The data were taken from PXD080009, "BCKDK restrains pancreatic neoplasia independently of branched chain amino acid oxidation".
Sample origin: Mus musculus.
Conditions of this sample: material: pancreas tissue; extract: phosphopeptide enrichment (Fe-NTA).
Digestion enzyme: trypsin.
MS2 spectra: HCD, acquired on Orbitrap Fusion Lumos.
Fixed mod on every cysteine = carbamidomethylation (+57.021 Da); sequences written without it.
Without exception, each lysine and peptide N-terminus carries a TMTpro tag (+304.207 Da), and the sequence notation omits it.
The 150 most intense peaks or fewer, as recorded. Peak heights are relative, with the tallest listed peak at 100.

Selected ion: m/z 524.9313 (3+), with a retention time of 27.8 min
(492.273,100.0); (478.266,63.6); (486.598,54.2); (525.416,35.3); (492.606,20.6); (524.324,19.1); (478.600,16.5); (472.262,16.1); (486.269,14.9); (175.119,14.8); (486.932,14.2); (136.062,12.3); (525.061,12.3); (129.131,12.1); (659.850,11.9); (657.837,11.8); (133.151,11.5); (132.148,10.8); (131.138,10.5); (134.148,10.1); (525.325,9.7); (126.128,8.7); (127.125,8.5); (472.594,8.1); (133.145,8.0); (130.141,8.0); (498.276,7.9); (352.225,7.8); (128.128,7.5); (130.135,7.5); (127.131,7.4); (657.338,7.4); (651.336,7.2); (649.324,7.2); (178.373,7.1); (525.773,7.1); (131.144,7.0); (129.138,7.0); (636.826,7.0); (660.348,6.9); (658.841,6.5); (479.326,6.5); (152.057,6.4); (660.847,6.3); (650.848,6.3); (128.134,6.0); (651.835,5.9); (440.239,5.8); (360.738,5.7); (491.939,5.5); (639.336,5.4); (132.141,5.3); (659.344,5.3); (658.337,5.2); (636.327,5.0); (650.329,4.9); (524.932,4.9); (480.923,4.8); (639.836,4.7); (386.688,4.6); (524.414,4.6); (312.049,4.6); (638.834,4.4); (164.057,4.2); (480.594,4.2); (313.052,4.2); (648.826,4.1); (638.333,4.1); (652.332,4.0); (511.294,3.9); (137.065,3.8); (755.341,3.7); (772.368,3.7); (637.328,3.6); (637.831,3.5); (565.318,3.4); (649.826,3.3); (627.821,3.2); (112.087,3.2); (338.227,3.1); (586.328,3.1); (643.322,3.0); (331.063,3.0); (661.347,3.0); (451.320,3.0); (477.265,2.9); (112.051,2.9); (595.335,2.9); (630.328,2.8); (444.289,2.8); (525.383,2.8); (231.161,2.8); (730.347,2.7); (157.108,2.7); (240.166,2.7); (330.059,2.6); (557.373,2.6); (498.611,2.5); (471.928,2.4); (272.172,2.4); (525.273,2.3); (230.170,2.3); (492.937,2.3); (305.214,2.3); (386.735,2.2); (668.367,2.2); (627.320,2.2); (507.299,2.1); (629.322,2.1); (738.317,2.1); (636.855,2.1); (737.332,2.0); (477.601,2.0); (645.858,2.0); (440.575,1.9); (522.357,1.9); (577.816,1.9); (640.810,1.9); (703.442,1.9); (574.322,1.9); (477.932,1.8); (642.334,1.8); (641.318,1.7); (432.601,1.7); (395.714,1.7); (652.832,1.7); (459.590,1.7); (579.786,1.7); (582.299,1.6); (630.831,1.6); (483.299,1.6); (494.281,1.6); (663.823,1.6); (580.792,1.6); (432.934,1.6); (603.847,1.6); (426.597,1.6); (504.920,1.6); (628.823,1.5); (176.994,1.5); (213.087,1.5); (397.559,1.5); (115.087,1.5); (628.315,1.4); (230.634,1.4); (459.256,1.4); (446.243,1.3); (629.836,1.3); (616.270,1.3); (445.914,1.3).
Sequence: RLES(ph)NERER
Chance of being right: 99%
Modifications: phosphorylation on S4
Chemical formula: C54[13C]7H107N20[15N]2O24P
Calculated monoisotopic mass: 1571.7742 Da
Precursor mass error: -1.3 ppm
Bond coverage: 4 of 8
From protein: Class A basic helix-loop-helix protein 15 (Bhlha15, Q9QYC3)
Measured neutral mass: 1571.772 Da
Residues whose order the peaks leave open: L2-E3, S4-E6, R7-E8
Annotation:
| m/z | ion |
|---|---|
| 492.27 | precursor-H3PO4+++ |
| 492.61 | precursor-H3PO4+++ isotope |
| 175.12 | y1 |
| 129.13 | reporter ion |
| 133.15 | reporter ion |
| 132.15 | reporter ion |
| 131.14 | reporter ion |
| 134.15 | reporter ion |
| 126.13 | reporter ion |
| 127.13 | reporter ion |
| 133.15 | reporter ion |
| 130.14 | reporter ion |
| 352.23 | b3++ |
| 128.13 | reporter ion |
| 130.14 | reporter ion |
| 127.13 | reporter ion |
| 131.14 | reporter ion |
| 129.14 | reporter ion |
| 650.85 | b8-H3PO4++ |
| 128.13 | reporter ion |
| 132.14 | reporter ion |
| 524.93 | precursor+++ |
| 386.69 | y6-H3PO4++ |
| 772.37 | y6-H3PO4 |
| 112.09 | immonium R-NH3 |
| 586.33 | b7-H3PO4++ |
| 231.16 | b1++ |
| 157.11 | y1-H2O |
| 557.37 | b2-NH3 |
| 492.94 | precursor-H3PO4+++ 2nd isotope |
| 305.21 | whole tag |
| 386.74 | b4-H3PO4++ |
| 703.44 | b3 |
| 230.63 | y3++ |